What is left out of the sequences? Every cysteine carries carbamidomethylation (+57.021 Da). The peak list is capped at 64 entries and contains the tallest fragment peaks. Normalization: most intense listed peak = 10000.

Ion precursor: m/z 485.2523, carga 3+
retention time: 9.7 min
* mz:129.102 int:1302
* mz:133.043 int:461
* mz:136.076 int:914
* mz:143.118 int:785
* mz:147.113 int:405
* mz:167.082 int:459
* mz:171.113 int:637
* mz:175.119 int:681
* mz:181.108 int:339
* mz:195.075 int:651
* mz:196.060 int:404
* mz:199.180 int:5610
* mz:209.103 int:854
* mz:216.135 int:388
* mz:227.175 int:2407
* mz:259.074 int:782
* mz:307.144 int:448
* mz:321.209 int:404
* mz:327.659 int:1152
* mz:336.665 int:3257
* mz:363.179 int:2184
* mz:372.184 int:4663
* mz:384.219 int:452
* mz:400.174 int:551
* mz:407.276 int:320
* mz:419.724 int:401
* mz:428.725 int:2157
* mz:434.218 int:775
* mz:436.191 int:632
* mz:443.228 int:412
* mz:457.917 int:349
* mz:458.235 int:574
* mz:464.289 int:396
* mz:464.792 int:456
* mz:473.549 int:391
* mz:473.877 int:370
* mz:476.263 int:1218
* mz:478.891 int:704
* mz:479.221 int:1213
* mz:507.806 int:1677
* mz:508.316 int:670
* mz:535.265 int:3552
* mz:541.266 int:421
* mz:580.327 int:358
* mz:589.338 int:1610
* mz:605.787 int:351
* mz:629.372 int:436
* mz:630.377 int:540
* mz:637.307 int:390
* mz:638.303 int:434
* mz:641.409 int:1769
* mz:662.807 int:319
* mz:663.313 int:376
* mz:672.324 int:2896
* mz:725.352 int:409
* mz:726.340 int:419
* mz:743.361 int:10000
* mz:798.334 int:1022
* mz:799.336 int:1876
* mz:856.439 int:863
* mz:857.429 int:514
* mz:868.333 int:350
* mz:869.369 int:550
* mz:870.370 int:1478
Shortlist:
- EM[Oxidation]YSASKPLKGAR [90%]
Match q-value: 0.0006; Measured neutral mass: 1452.735 Da; Order taken from the database: E1-M2, A5-K7, P8-A12
Labelled peaks:
* mz:129.102 int:1302 (unassigned)
* mz:133.043 int:461 (unassigned)
* mz:136.076 int:914 (Imm-Y)
* mz:143.118 int:785 (unassigned)
* mz:147.113 int:405 (unassigned)
* mz:167.082 int:459 (unassigned)
* mz:171.113 int:637 (unassigned)
* mz:175.119 int:681 (y1+)
* mz:181.108 int:339 (unassigned)
* mz:195.075 int:651 (unassigned)
* mz:196.060 int:404 (unassigned)
* mz:199.180 int:5610 (unassigned)
* mz:209.103 int:854 (unassigned)
* mz:216.135 int:388 (unassigned)
* mz:227.175 int:2407 (unassigned)
* mz:259.074 int:782 (b2-H2O+)
* mz:307.144 int:448 (unassigned)
* mz:321.209 int:404 (y6++)
* mz:327.659 int:1152 (unassigned)
* mz:336.665 int:3257 (unassigned)
* mz:363.179 int:2184 (unassigned)
* mz:372.184 int:4663 (unassigned)
* mz:384.219 int:452 (unassigned)
* mz:400.174 int:551 (unassigned)
* mz:407.276 int:320 (unassigned)
* mz:419.724 int:401 (unassigned)
* mz:428.725 int:2157 (unassigned)
* mz:434.218 int:775 (unassigned)
* mz:436.191 int:632 (unassigned)
* mz:443.228 int:412 (unassigned)
* mz:457.917 int:349 (unassigned)
* mz:458.235 int:574 (unassigned)
* mz:464.289 int:396 (y9++)
* mz:464.792 int:456 (y9++ isotope)
* mz:473.549 int:391 (unassigned)
* mz:473.877 int:370 (unassigned)
* mz:476.263 int:1218 (unassigned)
* mz:478.891 int:704 (unassigned)
* mz:479.221 int:1213 (unassigned)
* mz:507.806 int:1677 (y10++)
* mz:508.316 int:670 (unassigned)
* mz:535.265 int:3552 (unassigned)
* mz:541.266 int:421 (unassigned)
* mz:580.327 int:358 (y11-H2O++)
* mz:589.338 int:1610 (y11++)
* mz:605.787 int:351 (unassigned)
* mz:629.372 int:436 (unassigned)
* mz:630.377 int:540 (unassigned)
* mz:637.307 int:390 (unassigned)
* mz:638.303 int:434 (unassigned)
* mz:641.409 int:1769 (y6+)
* mz:662.807 int:319 (unassigned)
* mz:663.313 int:376 (unassigned)
* mz:672.324 int:2896 (unassigned)
* mz:725.352 int:409 (unassigned)
* mz:726.340 int:419 (unassigned)
* mz:743.361 int:10000 (unassigned)
* mz:798.334 int:1022 (unassigned)
* mz:799.336 int:1876 (unassigned)
* mz:856.439 int:863 (unassigned)
* mz:857.429 int:514 (unassigned)
* mz:868.333 int:350 (unassigned)
* mz:869.369 int:550 (unassigned)
* mz:870.370 int:1478 (unassigned)
Looks chimeric with: IIAHTQMR, 2+, precursor 485.27. Ions: b2+ 227.175, y3+ 434.218, y4+ 535.265, y5+ 672.324, y6+ 743.361

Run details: Sample from Mus musculus. The sample: material: liver; time: adult; extract: 80S ribosome (monosome) proteins. Digestion was done with trypsin. Fragment spectra were generated by HCD and measured on Orbitrap Fusion Lumos.